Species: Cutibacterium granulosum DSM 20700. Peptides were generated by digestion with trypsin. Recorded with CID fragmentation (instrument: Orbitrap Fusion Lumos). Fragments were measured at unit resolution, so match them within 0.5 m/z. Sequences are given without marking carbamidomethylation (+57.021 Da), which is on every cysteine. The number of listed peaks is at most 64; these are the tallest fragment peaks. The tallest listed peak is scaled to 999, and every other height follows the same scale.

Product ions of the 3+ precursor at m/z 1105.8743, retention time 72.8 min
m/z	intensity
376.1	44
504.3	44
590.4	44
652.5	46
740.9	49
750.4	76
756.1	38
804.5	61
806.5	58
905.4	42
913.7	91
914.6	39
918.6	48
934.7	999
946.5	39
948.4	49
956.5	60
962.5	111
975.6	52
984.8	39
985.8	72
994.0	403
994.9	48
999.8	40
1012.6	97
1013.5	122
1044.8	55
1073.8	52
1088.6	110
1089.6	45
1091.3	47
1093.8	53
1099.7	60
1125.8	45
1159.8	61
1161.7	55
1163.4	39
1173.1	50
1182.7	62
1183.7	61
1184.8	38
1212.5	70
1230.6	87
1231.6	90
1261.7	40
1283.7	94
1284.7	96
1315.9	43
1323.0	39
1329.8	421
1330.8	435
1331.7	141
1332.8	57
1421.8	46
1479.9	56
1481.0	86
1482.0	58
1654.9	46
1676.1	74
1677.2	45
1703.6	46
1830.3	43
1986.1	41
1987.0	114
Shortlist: no reliable match
Observed mass: 3314.601 Da